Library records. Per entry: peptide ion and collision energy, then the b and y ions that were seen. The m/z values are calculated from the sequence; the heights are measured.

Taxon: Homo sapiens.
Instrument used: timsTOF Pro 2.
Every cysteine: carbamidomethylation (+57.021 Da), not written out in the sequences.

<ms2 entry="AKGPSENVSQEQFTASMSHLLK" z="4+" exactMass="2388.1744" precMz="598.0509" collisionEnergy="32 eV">
<mz>435.719 441.246 494.268 510.340 564.270 570.288 597.372 684.331 728.412 752.357 783.400 803.898 815.444 870.432 886.482 987.529 998.490 1127.533 1134.598 1255.591</mz>
<intensity>57 316 703 614 304 652 329 1000 297 418 747 665 696 310 304 494 316 279 500 240</intensity>
<ann>"b9²⁺" "b5" "y9²⁺" "y4" "b11²⁺" "b6" "y5" "b7" "y6" "b14²⁺" "b8" "y14²⁺" "y7" "b9" "y8" "y9" "b10" "b11" "y10" "b12"</ann>
</ms2>

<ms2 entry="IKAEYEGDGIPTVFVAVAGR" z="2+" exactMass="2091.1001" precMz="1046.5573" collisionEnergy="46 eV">
<mz>402.246 572.352 719.420 919.536 1016.589 1076.526 1186.694</mz>
<intensity>810 905 619 107 679 619 1000</intensity>
<ann>"y4" "y6" "y7" "y9" "y10" "b10" "y12"</ann>
</ms2>

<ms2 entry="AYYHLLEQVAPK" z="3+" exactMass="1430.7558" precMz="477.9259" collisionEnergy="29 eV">
<mz>244.166 315.203 381.203 398.171 414.271 517.803 535.230 542.330 599.335 648.314 671.372 680.867 761.398 784.456 890.441 897.540 1018.499 1034.599 1117.568</mz>
<intensity>634 439 795 385 88 478 419 410 1000 400 468 634 356 366 395 458 259 351 371</intensity>
<ann>"y2" "y3" "b6²⁺" "b3" "y4" "y9²⁺" "b4" "y5" "y10²⁺" "b5" "y6" "y11²⁺" "b6" "y7" "b7" "y8" "b8" "y9" "b9"</ann>
</ms2>

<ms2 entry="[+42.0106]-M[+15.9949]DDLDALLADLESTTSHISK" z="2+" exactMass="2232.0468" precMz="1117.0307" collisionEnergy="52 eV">
<mz>234.145 305.080 420.107 484.288 533.191 571.320 648.218 672.367 719.255 773.415 832.339 860.447 945.423 989.490 1016.461 1102.574 1217.601 1244.572 1288.638 1401.722 1514.806 1585.843</mz>
<intensity>505 738 175 306 801 248 451 315 1000 97 636 388 306 335 291 141 311 301 330 291 340 466</intensity>
<ann>"y2" "b2" "b3" "y4" "b4" "y5" "b5" "y6" "b6" "y7" "b7" "y8" "b8" "y9" "b9" "y10" "y11" "b11" "y12" "y13" "y14" "y15"</ann>
</ms2>

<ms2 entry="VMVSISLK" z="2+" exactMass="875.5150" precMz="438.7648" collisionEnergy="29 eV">
<mz>260.197 330.185 347.229 460.313 547.345 646.413 730.417 777.454</mz>
<intensity>328 241 428 318 810 1000 134 830</intensity>
<ann>"y2" "b3" "y3" "y4" "y5" "y6" "b7" "y7"</ann>
</ms2>

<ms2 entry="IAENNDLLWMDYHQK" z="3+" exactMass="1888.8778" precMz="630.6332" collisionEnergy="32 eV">
<mz>275.171 412.230 504.224 560.766 575.294 657.284 690.321 770.368 788.864 821.361 853.386 883.452 1007.440 1120.524</mz>
<intensity>762 546 769 708 400 1000 685 592 584 415 408 354 577 485</intensity>
<ann>"y2" "y3" "y7²⁺" "y8²⁺" "y4" "b6" "y5" "b7" "y12²⁺" "y6" "y13²⁺" "b8" "y7" "y8"</ann>
</ms2>

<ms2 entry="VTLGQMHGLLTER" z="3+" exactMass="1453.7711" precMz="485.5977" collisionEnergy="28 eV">
<mz>518.293 542.782 571.293 627.835 631.377 678.359 688.399 825.458 956.498</mz>
<intensity>687 694 762 1000 640 844 592 361 837</intensity>
<ann>"y4" "y9²⁺" "y10²⁺" "y11²⁺" "y5" "y12²⁺" "y6" "y7" "y8"</ann>
</ms2>

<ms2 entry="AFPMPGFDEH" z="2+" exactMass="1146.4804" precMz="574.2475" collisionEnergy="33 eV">
<mz>285.119 316.166 400.146 447.206 547.215 604.236 701.289 832.329 929.382</mz>
<intensity>132 138 229 43 266 93 1000 168 164</intensity>
<ann>"y2" "b3" "y3" "b4" "y4" "y5" "y6" "y7" "y8"</ann>
</ms2>

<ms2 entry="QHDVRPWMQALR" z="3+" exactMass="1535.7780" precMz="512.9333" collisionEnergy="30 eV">
<mz>266.125 381.152 451.239 460.230 487.299 529.290 578.824 618.339 625.298 636.321 636.338 704.867 733.374 804.419 901.471</mz>
<intensity>786 443 1000 191 420 863 542 412 275 69 733 878 420 374 573</intensity>
<ann>"b2" "b3" "y7²⁺" "b7²⁺" "y4" "y8²⁺" "y9²⁺" "y5" "b10²⁺" "b5" "y10²⁺" "y11²⁺" "b6" "y6" "y7"</ann>
</ms2>

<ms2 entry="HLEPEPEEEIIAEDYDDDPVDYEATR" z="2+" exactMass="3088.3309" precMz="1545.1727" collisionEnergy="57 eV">
<mz>606.288 639.310 832.384 950.458 961.426</mz>
<intensity>667 1000 643 381 71</intensity>
<ann>"b5" "y5" "b7" "y8" "b8"</ann>
</ms2>

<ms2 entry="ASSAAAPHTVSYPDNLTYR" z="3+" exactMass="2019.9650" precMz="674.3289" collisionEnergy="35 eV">
<mz>439.722 521.254 552.314 666.357 693.331 733.357 781.384 817.402 852.921 878.437 893.448 931.955 975.471 980.480 1128.532 1143.543 1227.600 1328.648</mz>
<intensity>477 761 826 615 872 862 560 688 1000 981 477 670 807 312 504 449 743 220</intensity>
<ann>"y7²⁺" "y8²⁺" "y4" "y5" "b8" "y12²⁺" "y6" "y14²⁺" "y15²⁺" "y7" "b10" "y17²⁺" "y18²⁺" "b11" "y9" "b12" "y10" "y11"</ann>
</ms2>

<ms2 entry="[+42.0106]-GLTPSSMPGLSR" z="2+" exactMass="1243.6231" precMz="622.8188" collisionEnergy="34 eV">
<mz>314.171 375.235 411.224 870.403 931.467 983.487 1070.519</mz>
<intensity>512 200 191 99 1000 215 227</intensity>
<ann>"b3" "y3" "b4" "b9" "y9" "b10" "b11"</ann>
</ms2>